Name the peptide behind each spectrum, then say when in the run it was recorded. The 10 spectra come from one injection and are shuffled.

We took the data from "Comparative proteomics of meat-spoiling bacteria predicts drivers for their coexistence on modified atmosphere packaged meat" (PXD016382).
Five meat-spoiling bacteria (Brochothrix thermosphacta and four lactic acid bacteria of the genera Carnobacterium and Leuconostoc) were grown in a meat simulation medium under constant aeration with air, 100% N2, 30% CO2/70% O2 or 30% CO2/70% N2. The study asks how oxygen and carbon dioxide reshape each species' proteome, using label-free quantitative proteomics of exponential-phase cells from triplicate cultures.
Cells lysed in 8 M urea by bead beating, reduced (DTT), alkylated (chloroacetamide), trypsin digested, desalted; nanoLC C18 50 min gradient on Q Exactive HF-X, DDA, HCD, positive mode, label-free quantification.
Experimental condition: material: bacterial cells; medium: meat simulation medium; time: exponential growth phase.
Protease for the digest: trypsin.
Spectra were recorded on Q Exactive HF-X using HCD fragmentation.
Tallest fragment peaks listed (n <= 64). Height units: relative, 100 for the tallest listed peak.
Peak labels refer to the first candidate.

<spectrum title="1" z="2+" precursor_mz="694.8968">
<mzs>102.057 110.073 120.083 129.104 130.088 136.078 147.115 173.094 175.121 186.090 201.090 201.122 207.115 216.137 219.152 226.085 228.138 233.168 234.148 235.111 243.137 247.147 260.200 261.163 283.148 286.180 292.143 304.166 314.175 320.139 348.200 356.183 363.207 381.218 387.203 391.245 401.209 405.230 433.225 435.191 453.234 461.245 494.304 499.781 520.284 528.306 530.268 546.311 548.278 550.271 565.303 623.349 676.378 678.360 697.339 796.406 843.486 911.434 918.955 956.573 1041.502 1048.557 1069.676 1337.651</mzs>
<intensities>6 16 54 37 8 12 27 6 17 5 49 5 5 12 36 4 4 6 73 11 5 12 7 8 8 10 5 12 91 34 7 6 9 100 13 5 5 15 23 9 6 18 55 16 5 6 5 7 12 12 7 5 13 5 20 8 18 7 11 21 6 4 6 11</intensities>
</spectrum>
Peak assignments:
mz,ion
110.073,imm(H)
129.104,y(1)-H2O
130.088,y(1)-NH3
147.115,y(1)
260.200,y(2)
292.143,a(3)
320.139,b(3)
363.207,y(6)-NH3++
391.245,y(3)
405.230,a(4)
433.225,b(4)
499.781,b(9)++
528.306,y(4)
546.311,b(5)
565.303,b(10)++
843.486,y(7)
956.573,y(8)
Possible peptides: {"(-17.03)-QAHIITTLHMLK": "99%"}
Probably mixed in: FVGQGEKPTDLDVFYPDR (3+, m/z 695.02): y(1) 175.121, b(2) 247.147, y(3) 387.203, y(4) 550.271, y(5) 697.339, y(6) 796.406, y(7) 911.434, y(11) 1337.651
Retention time: 50.4 min

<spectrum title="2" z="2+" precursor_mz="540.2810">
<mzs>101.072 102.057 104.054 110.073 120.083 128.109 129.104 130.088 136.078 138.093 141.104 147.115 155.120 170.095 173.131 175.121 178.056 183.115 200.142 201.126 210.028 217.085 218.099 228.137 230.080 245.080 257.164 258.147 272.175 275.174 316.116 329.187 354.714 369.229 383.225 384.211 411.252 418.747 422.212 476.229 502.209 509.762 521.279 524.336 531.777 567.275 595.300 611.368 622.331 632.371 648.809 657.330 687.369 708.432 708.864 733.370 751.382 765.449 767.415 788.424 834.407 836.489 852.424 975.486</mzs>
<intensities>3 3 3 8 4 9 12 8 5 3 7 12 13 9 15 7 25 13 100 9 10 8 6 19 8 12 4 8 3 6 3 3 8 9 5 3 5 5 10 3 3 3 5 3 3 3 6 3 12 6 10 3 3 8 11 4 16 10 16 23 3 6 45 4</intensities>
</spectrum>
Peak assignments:
mz,ion
101.072,imm(Q)
102.057,imm(E)
104.054,imm(M)
129.104,y(1)-H2O
130.088,y(1)-NH3
147.115,y(1)
200.142,a(2)
228.137,b(2)
257.164,y(2)-H2O
258.147,y(2)-NH3
275.174,y(2)
329.187,b(3)
422.212,y(3)
521.279,y(4)
622.331,y(5)
733.370,y(6)-H2O
751.382,y(6)
788.424,y(7)-CH4SO
834.407,y(7)-H2O
852.424,y(7)
Possible peptides: {"NITETVM(+15.99)QK": "99%"}
Retention time: 29.5 min

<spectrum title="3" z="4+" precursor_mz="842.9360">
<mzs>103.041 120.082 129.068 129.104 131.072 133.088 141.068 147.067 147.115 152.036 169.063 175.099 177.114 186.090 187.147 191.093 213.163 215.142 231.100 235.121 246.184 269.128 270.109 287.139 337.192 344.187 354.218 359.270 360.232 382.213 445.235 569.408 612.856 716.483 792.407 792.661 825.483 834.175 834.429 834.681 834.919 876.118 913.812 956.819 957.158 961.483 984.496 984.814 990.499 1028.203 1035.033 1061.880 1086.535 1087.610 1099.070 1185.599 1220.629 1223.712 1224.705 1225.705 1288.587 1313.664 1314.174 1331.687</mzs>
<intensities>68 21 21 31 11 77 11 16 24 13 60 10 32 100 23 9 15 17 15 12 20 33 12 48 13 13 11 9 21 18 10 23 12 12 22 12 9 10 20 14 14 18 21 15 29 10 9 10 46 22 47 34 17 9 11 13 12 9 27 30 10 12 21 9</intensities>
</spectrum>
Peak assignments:
mz,ion
120.082,imm(F)
129.104,y(1)-H2O
147.115,y(1)
169.063,b(2)-NH3
186.090,b(2)
187.147,int(TL-CO)
213.163,int(LV)
215.142,int(TL)
231.100,int(TE)
246.184,y(2)
269.128,b(3)-H2O
270.109,b(3)-NH3
287.139,b(3)
344.187,int(LTE)
359.270,y(3)
382.213,b(4)-H2O
445.235,int(TLTE)
569.408,y(5)
716.483,y(6)
876.118,y(22)+++
913.812,y(23)+++
956.819,y(24)+++
957.158,y(24)+++ isotope
990.499,y(25)+++
1028.203,y(26)+++
1035.033,y(18)++
1061.880,y(27)+++
1087.610,y(9)
1099.070,y(19)++
1220.629,y(21)++
1313.664,y(22)++
1314.174,y(22)++ isotope
1331.687,y(11)
Possible peptides: {"GQTLTEIWNEKPELFGGHDENQEFPLLVK": "99%"}
Retention time: 59.3 min

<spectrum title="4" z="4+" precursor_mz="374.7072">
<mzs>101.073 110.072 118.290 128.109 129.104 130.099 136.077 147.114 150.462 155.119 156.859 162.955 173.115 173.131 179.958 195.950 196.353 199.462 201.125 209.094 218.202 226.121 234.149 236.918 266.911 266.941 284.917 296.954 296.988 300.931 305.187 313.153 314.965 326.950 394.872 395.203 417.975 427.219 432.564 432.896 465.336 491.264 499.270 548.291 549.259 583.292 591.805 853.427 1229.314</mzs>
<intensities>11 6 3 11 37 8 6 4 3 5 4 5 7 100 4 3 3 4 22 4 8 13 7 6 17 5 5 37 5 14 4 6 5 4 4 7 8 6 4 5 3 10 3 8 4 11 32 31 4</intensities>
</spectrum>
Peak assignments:
mz,ion
101.073,imm(Q)
110.072,imm(H)
129.104,y(1)-H2O
147.114,y(1)
173.131,a(2)
201.125,b(2)
234.149,y(2)
305.187,y(3)
394.872,y(11)+++
427.219,y(8)++
432.564,y(12)+++
432.896,y(12)+++ isotope
491.264,y(9)++
499.270,y(5)
548.291,y(10)++
583.292,y(11)-NH3++
591.805,y(11)++
853.427,y(8)
Possible peptides: {"TVLSNKPEQGHASK": "99%"}
Retention time: 22.0 min

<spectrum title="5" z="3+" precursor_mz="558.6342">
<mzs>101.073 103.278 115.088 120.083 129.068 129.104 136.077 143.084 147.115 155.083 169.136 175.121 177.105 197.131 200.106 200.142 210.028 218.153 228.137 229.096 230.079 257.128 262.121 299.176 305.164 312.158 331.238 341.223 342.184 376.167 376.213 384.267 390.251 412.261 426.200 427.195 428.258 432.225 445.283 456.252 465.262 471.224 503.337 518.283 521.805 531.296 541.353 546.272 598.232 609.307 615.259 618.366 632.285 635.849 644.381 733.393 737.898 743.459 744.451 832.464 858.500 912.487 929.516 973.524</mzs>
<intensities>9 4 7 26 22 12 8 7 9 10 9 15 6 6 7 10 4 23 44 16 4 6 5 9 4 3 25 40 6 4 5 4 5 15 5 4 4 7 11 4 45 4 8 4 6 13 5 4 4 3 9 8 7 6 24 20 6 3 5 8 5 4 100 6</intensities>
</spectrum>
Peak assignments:
mz,ion
101.073,a(2)
120.083,imm(F)
129.068,b(2)
169.136,int(PV-CO)
175.121,y(1)
197.131,int(PV)
200.106,b(3)
200.142,int(NI-CO)
228.137,int(NI)
229.096,int(NN)
257.128,b(4)
262.121,int(FN)
312.158,int(PVD)
342.184,int(NNI)
376.167,int(FNN)
390.251,y(3)
456.252,y(8)-H2O++
465.262,y(8)++
503.337,y(4)
521.805,y(9)++
615.259,b(7)-NH3
618.366,y(5)
632.285,b(7)
635.849,y(11)++
733.393,y(6)
737.898,y(13)++
832.464,y(7)
912.487,y(8)-NH3
929.516,y(8)
Possible peptides: {"AGAGFNNIPVDDLSKR": "99%"}
Retention time: 44.3 min

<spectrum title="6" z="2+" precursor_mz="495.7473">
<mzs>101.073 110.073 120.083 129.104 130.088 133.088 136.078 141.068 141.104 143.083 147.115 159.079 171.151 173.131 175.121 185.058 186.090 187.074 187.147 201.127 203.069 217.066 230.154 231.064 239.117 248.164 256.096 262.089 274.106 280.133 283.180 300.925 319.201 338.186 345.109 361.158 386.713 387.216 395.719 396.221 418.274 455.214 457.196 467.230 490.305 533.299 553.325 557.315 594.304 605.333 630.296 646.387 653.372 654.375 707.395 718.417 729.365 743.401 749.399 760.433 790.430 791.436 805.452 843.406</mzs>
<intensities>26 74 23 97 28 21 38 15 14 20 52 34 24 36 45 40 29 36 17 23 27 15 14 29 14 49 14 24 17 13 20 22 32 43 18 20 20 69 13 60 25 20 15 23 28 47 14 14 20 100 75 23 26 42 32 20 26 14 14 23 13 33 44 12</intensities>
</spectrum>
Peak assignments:
mz,ion
129.104,y(1)-H2O
130.088,y(1)-NH3
147.115,y(1)
201.127,y(4)-NH3++
203.069,a(2)
230.154,y(2)-H2O
231.064,b(2)
248.164,y(2)
319.201,y(3)
345.109,b(3)
418.274,y(4)
533.299,y(5)
646.387,y(6)
743.401,y(7)-NH3
760.433,y(7)
Possible peptides: {"DDNLDVATK": "99%"}
Probably mixed in: M(+15.99)NVYEYR (2+, m/z 495.73): y(1) 175.121, b(2) 262.089, y(2) 338.186, b(3) 361.158, y(3) 467.230, y(4) 630.296, y(5) 729.365, y(6) 843.406
Retention time: 32.1 min

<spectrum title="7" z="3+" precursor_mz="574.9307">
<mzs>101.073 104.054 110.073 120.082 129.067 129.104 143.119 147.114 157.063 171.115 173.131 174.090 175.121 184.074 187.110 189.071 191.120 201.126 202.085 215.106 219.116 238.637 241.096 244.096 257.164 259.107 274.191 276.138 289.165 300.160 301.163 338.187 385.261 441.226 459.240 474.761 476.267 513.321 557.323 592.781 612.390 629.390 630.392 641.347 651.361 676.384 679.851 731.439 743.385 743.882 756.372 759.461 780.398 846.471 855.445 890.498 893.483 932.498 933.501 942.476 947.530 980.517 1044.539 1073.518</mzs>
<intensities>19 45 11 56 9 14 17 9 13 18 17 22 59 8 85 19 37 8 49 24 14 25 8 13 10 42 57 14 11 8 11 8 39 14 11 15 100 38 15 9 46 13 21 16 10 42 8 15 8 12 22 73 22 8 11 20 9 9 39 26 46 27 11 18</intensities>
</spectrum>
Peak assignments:
mz,ion
101.073,imm(Q)
104.054,imm(M)
110.073,imm(H)
120.082,imm(F)
175.121,y(1)
189.071,b(2)
441.226,y(3)
592.781,y(10)-NH3++
641.347,y(5)
756.372,y(6)
855.445,y(7)
942.476,y(8)
1073.518,y(9)
Possible peptides: {"MGADFQMSVDSIHER": "99%"}
Probably mixed in: NSGMFVQPLR (2+, m/z 574.81): b(2) 202.085, b(3) 259.107, y(3) 385.261, y(4) 513.321, y(5) 612.390, y(6) 759.461, y(7) 890.498, y(8) 947.530
Retention time: 45.9 min

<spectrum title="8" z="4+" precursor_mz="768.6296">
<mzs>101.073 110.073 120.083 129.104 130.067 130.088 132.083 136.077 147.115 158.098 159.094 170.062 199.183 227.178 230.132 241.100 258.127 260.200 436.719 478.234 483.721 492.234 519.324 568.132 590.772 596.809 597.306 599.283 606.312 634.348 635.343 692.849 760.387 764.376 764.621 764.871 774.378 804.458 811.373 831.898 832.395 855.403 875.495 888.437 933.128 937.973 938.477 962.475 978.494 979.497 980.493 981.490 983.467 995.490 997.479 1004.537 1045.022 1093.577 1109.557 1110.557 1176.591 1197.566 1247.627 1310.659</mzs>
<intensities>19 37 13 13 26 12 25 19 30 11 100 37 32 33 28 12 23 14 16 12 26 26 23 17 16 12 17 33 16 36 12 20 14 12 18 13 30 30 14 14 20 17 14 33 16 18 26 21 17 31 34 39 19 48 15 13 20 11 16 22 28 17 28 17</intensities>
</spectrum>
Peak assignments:
mz,ion
101.073,imm(Q)
110.073,imm(H)
120.083,imm(F)
129.104,y(1)-H2O
130.088,y(1)-NH3
136.077,imm(Y)
147.115,y(1)
159.094,imm(W)
230.132,a(2)
258.127,b(2)
260.200,y(2)
483.721,b(8)-NH3++
492.234,b(8)++
519.324,y(5)
590.772,b(10)-NH3++
599.283,b(10)++
634.348,y(6)
692.849,y(14)++
764.376,p-NH3++++
764.621,p-NH3++++ isotope
764.871,p-NH3++++ 2nd isotope
774.378,y(15)++
804.458,y(8)
831.898,y(16)++
832.395,y(16)++ isotope
855.403,b(7)
875.495,y(9)
888.437,y(17)++
937.973,y(18)++
938.477,y(18)++ isotope
962.475,y(27)+++
983.467,b(8)
995.490,y(19)++
1004.537,y(10)
1045.022,y(20)++
1176.591,y(12)
1197.566,b(10)
1247.627,y(13)
Possible peptides: {"WAQQHGFQVDVLDYHAGDEAGIDSATIK": "99%"}
Retention time: 51.8 min

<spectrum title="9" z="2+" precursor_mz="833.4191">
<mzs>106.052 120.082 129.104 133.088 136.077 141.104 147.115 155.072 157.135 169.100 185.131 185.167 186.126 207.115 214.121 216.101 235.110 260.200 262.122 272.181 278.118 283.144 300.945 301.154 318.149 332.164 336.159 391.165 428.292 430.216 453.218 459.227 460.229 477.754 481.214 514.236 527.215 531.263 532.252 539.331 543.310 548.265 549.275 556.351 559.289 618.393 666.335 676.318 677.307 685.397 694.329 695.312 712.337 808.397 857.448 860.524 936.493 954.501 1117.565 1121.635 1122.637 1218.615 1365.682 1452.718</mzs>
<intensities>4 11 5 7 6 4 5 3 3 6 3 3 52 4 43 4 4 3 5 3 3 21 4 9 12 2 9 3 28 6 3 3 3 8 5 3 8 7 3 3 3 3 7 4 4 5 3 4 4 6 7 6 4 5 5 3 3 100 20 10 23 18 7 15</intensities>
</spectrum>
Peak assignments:
mz,ion
120.082,imm(F)
129.104,y(1)-H2O
136.077,imm(Y)
141.104,int(PA-CO)
147.115,y(1)
157.135,int(AL-CO)
169.100,int(PA)
185.131,int(AL)
186.126,a(2)
207.115,int(SF-CO)
214.121,b(2)
235.110,int(SF)
260.200,y(2)
283.144,b(3)-H2O
301.154,b(3)
318.149,int(YPG)
336.159,int(SFT)
428.292,y(4)
430.216,b(4)-H2O
477.754,y(9)++
527.215,int(PGDEQ)
531.263,b(5)-H2O
532.252,b(5)-NH3
539.331,y(5)-NH3
549.275,b(5)
556.351,y(5)
559.289,y(10)++
685.397,y(6)
694.329,b(6)-H2O
695.312,b(6)-NH3
712.337,b(6)
857.448,y(8)
936.493,y(9)-H2O
954.501,y(9)
1117.565,y(10)
1218.615,y(11)
1365.682,y(12)
1452.718,y(13)
Possible peptides: {"NVSFTYPGDEQPALK": "99%"}
Retention time: 46.9 min

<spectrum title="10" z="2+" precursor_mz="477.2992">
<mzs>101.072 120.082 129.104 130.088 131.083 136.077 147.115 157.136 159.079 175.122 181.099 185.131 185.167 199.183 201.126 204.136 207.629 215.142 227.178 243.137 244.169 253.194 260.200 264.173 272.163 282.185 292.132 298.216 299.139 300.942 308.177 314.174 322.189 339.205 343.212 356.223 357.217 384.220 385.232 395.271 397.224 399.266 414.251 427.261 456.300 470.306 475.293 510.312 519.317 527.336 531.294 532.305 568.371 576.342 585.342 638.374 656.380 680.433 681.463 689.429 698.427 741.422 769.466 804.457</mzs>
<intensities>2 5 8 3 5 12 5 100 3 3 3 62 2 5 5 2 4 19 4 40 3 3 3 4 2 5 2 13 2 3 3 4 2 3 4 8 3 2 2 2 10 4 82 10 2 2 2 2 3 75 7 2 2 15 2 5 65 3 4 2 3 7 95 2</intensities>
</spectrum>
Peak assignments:
mz,ion
157.136,a(2)
185.131,b(2)
199.183,int(IL-CO)
207.629,y(4)++
215.142,int(LE-CO)
227.178,int(IL)
243.137,int(LE)
264.173,y(5)++
282.185,int(LPA)
298.216,b(3)
356.223,int(ILE)
397.224,y(4)-NH3
399.266,a(4)
414.251,y(4)
427.261,b(4)
510.312,y(5)-NH3
527.336,y(5)
638.374,y(6)-H2O
656.380,y(6)
769.466,y(7)
Possible peptides: {"AILELPARA": "99%"}
Probably mixed in: DKLIGVDLGGTTIK (3+, m/z 477.29): y(1) 147.115, y(2) 260.200, b(3) 357.217, b(4) 470.306, y(5) 519.317, y(6) 576.342, y(7) 689.429, b(7) 741.422, y(8) 804.457
Retention time: 48.4 min